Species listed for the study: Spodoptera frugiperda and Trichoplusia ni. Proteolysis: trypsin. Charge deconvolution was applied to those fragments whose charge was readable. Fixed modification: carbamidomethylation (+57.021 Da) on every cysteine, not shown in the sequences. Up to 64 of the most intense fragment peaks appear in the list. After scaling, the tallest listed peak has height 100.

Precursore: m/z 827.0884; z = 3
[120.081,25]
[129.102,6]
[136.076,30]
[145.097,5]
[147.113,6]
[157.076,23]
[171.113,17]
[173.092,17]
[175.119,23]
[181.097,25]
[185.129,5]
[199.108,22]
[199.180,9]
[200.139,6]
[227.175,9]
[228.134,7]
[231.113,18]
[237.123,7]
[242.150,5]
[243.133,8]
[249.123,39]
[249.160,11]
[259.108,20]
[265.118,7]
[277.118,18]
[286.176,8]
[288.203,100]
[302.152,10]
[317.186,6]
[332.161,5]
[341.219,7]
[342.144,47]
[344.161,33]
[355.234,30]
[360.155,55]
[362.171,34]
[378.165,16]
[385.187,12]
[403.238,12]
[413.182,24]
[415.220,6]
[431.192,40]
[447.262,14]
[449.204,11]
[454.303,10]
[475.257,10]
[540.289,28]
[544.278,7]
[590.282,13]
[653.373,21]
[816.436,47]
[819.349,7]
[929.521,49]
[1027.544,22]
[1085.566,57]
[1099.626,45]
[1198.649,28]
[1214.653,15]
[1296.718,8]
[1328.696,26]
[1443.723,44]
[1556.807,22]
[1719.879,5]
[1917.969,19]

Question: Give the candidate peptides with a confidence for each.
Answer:
1. EFTALPTYIDNDGIIYLHDIR | secure

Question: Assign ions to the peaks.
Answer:
y2	288.203
b3-H2O	360.155
y7	929.521
y6	816.436
y9	1099.626
y12	1443.723
b4-H2O	431.192
a2	249.123
int. PTY	362.171
int. PTY-H2O	344.161
imm. Y	136.076
y4	540.289
y11	1328.696
int. PT-H2O	181.097
imm. F	120.081
y1	175.119
y13	1556.807
int. PT	199.108
y5	653.373
b2-H2O	259.108
y16	1917.969
b2	277.118
int. GI	171.113
int. TA	173.092
b3	378.165
y10	1214.653
int. GIIY	447.262
int. PTYID	590.282
b4	449.204
int. LPTY	475.257
int. II-CO	199.180
int. II	227.175
int. TAL	286.176
b5-H2O	544.278
int. TY	265.118
int. TY-CO	237.123
int. TA-CO	145.097
int. AL	185.129
y14	1719.879

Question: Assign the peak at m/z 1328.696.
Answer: That peak, m/z 1328.696, is y11: the last 11 residues (NDGIIYLHDIR), charge 1+.